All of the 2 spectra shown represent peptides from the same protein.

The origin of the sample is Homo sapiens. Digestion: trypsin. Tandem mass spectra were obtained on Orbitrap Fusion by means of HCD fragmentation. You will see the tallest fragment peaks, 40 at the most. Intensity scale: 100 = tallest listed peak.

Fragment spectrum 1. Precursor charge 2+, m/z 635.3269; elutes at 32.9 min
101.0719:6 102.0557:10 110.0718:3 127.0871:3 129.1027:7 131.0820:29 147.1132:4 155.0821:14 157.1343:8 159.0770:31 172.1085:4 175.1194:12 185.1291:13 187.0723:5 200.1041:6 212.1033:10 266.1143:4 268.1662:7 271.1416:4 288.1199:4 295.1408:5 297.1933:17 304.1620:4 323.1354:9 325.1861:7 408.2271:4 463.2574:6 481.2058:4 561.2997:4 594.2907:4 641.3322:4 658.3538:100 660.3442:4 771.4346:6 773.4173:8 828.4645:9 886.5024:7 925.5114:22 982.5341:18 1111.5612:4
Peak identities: E immonium = 102.0557, internal-GP-CO = 127.0871, a2 = 131.0820, internal-GP = 155.0821, b2 = 159.0770, y1 = 175.1194, internal-EG = 187.0723, internal-GPG = 212.1033, internal-PGL = 268.1662, b3 = 288.1199, y2 = 304.1620, internal-GPGL = 325.1861, y9^2 = 463.2574, b6-H2O = 481.2058, y5 = 561.2997, b7-H2O = 594.2907, y6-NH3 = 641.3322, y6 = 658.3538, y7 = 771.4346, y8 = 828.4645, y9 = 925.5114, y10 = 982.5341
Possible identities:
1. SAEGPGLPTGVER, very high

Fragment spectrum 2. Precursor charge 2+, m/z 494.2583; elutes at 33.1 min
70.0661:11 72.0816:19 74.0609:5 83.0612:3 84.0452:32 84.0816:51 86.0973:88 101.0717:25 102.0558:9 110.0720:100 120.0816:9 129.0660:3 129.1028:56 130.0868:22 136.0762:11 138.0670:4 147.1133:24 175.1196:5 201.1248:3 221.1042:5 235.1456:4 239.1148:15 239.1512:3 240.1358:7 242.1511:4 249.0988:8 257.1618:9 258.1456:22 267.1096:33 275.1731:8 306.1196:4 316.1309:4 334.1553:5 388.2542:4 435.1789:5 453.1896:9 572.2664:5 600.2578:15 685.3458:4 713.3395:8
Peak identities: E-H2O immonium = 84.0452, K-NH3 immonium = 84.0816, L/I immonium = 86.0973, Q immonium = 101.0717, E immonium = 102.0558, H immonium = 110.0720, F immonium = 120.0816, y1-H2O = 129.1028, y1-NH3 = 130.0868, y1 = 147.1133, a2 = 239.1148, internal-LQ = 242.1511, b2-H2O = 249.0988, y2-H2O = 257.1618, y2-NH3 = 258.1456, b2 = 267.1096, y2 = 275.1731, internal-EW = 316.1309, internal-WF = 334.1553, y3 = 388.2542, b3-H2O = 435.1789, b3 = 453.1896, a4 = 572.2664, b4 = 600.2578, a5 = 685.3458, b5 = 713.3395
Possible identities:
1. HEWFLQK, very high

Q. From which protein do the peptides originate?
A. Supervillin (SVIL, O95425).